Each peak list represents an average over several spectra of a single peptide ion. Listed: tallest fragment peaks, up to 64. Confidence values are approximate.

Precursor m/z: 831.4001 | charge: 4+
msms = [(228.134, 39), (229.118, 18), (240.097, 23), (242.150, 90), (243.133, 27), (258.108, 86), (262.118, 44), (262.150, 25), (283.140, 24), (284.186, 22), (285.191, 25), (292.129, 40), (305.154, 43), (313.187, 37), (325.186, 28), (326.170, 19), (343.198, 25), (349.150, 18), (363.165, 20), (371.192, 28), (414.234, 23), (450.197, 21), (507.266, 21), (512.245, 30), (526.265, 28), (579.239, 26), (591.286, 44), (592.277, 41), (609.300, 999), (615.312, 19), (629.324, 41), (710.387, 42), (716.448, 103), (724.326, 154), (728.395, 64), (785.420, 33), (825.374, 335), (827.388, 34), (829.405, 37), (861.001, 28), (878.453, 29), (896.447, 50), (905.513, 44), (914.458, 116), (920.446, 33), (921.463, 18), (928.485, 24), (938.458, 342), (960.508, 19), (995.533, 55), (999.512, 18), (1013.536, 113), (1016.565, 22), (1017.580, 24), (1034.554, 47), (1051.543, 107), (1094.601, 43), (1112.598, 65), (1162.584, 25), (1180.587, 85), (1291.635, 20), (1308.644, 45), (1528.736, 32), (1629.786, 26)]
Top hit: AIGATGSAVGEVVFN(+0.98)TSMTGYQEILTDPSYSR
Assignment confidence: very strong
Bond coverage: 20 of 31
Identified fragments:
  228.134 int(AVG)
  229.118 int(EV)
  240.097 int(QE-H2O)
  242.150 b3
  243.133 int(EI)
  258.108 int(QE)
  262.150 y2
  285.191 a4
  292.129 int(YQ)
  305.154 y5^2
  313.187 b4
  343.198 int(IGAT)
  349.150 int(GYQ)
  371.192 int(QEI)
  414.234 b5
  450.197 int(TGYQ)
  512.245 y4
  591.286 y5-H2O
  592.277 y5-NH3
  609.300 y5
  629.324 b8
  710.387 b9-H2O
  724.326 y6
  728.395 b9
  785.420 b10
  825.374 y7
  896.447 b11-H2O
  914.458 b11
  920.446 y8-H2O
  921.463 y8-H2O 13C
  938.458 y8
  1013.536 b12
  1051.543 y9
  1112.598 b13
  1162.584 y10-H2O
  1180.587 y10
  1308.644 y11
  1528.736 y13
  1629.786 y14

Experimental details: Species of origin: Escherichia coli. These are HCD spectra.